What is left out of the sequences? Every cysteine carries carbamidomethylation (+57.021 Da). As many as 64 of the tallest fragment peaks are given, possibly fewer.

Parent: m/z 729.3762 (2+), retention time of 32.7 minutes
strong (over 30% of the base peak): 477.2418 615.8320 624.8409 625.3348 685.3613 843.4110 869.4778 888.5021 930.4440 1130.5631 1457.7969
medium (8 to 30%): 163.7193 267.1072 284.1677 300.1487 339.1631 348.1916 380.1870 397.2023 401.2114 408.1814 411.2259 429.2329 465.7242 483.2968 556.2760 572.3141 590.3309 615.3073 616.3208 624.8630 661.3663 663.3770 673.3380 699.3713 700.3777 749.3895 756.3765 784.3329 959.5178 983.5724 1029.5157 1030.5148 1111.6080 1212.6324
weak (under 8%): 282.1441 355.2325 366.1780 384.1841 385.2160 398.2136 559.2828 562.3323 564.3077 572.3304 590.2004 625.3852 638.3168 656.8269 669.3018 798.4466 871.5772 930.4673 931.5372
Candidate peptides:
- IDVTVSSAQCLHK: 99%
Mods: only the fixed ones
Chemical formula: C61H104N18O21S
Monoisotopic mass: 1456.7344 Da
Explained intensity: 27%
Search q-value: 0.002
Observed mass: 1456.738 Da
Annotated peaks: 284.17 (y2), 411.23 (b4-H2O), 429.23 (b4), 465.72 (y8^2+), 615.31 (y11^2+), 756.38 (y6), 843.41 (y7), 930.44 (y8), 1029.52 (y9), 1030.51 (y9 13C), 1130.56 (y10)

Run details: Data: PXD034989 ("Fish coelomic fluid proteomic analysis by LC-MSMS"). enzyme=trypsin. The spectra were recorded on timsTOF Pro.